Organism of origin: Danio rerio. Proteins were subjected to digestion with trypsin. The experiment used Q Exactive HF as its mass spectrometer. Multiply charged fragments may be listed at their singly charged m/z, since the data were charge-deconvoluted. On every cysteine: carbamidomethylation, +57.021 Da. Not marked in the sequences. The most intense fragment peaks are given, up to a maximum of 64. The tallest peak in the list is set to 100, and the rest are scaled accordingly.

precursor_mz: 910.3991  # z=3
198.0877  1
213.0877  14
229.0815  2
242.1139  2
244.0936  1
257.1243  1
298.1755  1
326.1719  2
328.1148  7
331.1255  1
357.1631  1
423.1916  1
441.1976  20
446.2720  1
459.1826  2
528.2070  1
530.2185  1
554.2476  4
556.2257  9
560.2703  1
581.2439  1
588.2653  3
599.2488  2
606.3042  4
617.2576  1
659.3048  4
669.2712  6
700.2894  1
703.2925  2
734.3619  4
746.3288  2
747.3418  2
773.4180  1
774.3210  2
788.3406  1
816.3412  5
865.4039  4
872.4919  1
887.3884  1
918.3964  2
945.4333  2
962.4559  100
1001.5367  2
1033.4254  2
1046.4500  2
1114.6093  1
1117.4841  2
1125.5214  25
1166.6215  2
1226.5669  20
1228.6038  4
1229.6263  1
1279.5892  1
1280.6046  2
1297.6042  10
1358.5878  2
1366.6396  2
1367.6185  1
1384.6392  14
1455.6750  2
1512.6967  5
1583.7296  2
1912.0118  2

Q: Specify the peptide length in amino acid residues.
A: 26 residues.

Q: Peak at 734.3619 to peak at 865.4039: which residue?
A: Measured gap 131.0420 versus residue mass 131.0405: a match to methionine (M).

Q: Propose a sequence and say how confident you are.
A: [Acetyl]-ADPDLDFASGDAGASATYPMQCSALR
ID confidence: very high

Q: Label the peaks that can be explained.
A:
DP internal: 213.0877
b2: 229.0815
GDA internal: 244.0936
PDL internal: 326.1719
DPD internal: 328.1148
ASGD internal: 331.1255
DPDL internal: 441.1976
y4: 446.2720
b5: 554.2476
PDLDF internal: 588.2653
y5: 606.3042
PDLDFA internal: 659.3048
b6: 669.2712
y6: 734.3619
b7: 816.3412
y7: 865.4039
y8-17: 945.4333
y8: 962.4559
y9: 1125.5214
y10: 1226.5669
y11-18: 1279.5892
y11: 1297.6042
y12-17: 1367.6185
y12: 1384.6392
y13: 1455.6750
y14: 1512.6967
y15: 1583.7296